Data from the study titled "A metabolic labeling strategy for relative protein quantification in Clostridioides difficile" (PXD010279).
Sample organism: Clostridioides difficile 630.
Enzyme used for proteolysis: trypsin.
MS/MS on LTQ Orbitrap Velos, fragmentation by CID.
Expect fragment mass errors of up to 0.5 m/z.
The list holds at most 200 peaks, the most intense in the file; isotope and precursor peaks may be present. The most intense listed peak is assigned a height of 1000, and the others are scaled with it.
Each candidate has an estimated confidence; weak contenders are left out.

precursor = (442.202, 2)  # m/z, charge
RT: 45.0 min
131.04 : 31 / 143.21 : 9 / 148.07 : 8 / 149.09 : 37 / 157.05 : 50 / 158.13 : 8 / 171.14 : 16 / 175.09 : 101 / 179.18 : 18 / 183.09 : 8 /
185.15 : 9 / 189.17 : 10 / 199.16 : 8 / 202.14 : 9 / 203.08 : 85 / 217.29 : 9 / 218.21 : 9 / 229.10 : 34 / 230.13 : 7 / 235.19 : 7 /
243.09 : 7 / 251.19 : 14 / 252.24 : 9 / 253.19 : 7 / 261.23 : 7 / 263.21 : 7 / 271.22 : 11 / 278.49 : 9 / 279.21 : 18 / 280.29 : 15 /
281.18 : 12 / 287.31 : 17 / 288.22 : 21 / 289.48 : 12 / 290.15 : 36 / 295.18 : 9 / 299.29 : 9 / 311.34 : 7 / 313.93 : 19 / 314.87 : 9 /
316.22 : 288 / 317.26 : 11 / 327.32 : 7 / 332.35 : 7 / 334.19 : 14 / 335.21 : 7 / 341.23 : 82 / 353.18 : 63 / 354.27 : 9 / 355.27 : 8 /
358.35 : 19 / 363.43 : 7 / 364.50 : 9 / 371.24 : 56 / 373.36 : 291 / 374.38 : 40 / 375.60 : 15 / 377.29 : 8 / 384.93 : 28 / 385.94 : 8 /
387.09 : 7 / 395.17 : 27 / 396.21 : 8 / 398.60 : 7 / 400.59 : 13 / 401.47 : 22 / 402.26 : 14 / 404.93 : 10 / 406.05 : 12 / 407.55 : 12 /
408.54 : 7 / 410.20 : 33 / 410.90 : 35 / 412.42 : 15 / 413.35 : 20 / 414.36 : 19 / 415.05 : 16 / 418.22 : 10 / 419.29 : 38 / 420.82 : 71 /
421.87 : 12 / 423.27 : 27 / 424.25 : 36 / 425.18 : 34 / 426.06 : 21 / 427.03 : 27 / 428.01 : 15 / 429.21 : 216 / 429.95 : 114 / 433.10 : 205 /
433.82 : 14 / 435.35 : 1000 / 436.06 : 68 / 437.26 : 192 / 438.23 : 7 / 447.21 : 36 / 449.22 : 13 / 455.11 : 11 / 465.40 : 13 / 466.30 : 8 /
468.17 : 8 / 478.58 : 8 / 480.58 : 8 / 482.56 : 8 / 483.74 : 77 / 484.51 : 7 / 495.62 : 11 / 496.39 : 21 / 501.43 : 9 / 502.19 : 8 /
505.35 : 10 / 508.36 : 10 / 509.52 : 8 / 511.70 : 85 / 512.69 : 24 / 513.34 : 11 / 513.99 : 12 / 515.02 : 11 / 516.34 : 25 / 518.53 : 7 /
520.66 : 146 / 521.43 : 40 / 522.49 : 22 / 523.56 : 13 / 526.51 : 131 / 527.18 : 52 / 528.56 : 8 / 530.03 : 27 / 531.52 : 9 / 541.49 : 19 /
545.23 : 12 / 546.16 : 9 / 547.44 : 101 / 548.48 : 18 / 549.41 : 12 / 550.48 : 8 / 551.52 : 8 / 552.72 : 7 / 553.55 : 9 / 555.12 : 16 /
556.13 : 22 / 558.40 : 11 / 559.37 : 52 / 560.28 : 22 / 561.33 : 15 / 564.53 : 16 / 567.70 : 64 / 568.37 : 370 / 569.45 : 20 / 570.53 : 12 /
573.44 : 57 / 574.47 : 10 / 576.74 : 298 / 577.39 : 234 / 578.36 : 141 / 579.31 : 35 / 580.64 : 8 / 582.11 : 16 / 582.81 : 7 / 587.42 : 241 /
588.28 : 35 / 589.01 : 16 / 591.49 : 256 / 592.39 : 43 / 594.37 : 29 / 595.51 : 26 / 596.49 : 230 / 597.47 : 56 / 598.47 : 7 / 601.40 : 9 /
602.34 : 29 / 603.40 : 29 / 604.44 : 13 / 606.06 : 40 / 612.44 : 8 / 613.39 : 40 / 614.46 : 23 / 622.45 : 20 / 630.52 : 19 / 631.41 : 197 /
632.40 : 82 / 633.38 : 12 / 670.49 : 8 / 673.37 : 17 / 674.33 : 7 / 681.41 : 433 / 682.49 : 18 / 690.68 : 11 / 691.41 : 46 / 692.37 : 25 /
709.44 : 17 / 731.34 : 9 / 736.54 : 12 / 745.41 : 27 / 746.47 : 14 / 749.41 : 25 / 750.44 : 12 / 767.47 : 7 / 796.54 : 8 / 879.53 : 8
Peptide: SDLMFDR, probability 0.99
Modifications: none
Molecular formula: C37H58N10O13S
Calculated monoisotopic mass: 882.3906 Da
Matched intensity: 25%
Cleavages seen: 4 of 6
Source protein: Cyclopropane-fatty-acyl-phospholipid synthase (cfa, Q18CS1)
Location: 230-236
Taxon: Clostridioides difficile
Order taken from the database: S1-D2, D6-R7
Fragment annotation: 175.09 = a2 or y1, 203.08 = b2, 288.22 = a3, 290.15 = y2, 316.22 = b3, 341.23 = y5^2, 429.21 = b4-H2O, 433.10 = p-H2O^2, 437.26 = y3, 438.23 = y3 13C, 447.21 = b4, 568.37 = y4, 569.45 = y4 13C, 594.37 = b5, 681.41 = y5, 682.49 = y5 13C, 691.41 = b6-H2O, 692.37 = b6-H2O 13C